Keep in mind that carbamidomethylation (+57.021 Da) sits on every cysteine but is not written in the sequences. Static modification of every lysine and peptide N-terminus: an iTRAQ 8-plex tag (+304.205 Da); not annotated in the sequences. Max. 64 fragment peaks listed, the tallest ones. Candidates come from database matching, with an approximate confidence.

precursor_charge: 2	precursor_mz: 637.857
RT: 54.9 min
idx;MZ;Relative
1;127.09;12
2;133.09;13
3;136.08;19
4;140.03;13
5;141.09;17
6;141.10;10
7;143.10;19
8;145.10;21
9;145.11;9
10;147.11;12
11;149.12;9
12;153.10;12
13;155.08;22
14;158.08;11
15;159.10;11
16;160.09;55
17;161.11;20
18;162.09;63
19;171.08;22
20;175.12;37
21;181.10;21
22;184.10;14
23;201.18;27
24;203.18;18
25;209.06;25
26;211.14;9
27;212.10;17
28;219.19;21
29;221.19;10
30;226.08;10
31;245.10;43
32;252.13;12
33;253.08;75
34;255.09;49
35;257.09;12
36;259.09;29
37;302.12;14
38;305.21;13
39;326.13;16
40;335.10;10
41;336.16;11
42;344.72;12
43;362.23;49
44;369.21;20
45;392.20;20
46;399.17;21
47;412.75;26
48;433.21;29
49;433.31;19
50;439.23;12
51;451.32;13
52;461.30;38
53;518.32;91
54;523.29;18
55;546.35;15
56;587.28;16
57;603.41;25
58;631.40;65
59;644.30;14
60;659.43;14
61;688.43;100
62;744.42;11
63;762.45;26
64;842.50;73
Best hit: GVGLGPGPM(ox)GL (prob. 0.85); or GVGLGPGP(ox)MGL (prob. 0.15)
Localization is not certain.
PTMs: oxidation on M9 | Elemental formula: C49[13C]7H95N14[15N]O16S | Matched intensity: 38% | Cleavages seen: 7 of 10 | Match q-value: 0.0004 | Peptide ends: one end was not made by the enzyme
Assigned peaks, taking the likeliest candidate: 212.10 int. GPG, 252.13 int. PGP, 302.12 int. GPM(ox), 305.21 cleaved tag, 336.16 y3, 362.23 b1, 369.21 y4-CH4SO, 399.17 int. PGPM(ox), 461.30 b2, 518.32 b3, 523.29 y6-CH4SO, 587.28 y6, 603.41 a4, 631.40 b4, 644.30 y7, 688.43 b5, 842.50 b7

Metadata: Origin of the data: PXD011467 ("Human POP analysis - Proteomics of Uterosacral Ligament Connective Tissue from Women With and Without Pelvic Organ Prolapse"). Organism: Homo sapiens. Experimental condition: material: uterosacral ligament connective tissue. Protease for the digest: trypsin. MS instrument: Q Exactive.